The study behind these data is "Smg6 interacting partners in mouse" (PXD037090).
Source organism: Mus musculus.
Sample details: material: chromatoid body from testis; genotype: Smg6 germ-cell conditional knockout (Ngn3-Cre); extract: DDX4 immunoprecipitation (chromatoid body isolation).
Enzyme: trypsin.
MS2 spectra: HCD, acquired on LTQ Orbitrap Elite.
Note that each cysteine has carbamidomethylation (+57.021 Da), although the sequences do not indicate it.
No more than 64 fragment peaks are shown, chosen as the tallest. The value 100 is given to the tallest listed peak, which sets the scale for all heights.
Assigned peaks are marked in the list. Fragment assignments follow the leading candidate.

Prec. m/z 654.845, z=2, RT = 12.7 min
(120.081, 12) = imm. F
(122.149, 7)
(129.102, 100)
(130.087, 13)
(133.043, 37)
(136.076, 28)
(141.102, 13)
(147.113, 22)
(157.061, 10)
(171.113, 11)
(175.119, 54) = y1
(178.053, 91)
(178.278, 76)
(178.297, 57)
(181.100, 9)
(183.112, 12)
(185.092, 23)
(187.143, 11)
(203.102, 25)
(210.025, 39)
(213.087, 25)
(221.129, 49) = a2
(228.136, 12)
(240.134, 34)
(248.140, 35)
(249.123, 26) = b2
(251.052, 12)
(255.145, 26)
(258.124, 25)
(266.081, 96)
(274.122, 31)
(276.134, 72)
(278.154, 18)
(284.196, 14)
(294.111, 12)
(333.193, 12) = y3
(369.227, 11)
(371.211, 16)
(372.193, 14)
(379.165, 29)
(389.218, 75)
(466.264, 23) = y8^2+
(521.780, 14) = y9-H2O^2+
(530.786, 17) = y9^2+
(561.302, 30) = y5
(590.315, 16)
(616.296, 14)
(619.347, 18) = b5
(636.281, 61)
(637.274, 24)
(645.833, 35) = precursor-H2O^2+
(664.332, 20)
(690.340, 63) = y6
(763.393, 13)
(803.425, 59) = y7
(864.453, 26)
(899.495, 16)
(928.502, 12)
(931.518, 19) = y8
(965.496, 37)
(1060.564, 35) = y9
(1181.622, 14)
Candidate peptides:
1. TFEKIEEVSAR (99%)
Mods: none
Molecular formula: C57H93N15O20
Theoretical neutral mass: 1307.6721 Da
Explained intensity: 25%
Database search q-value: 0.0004
Measured neutral mass: 1307.675 Da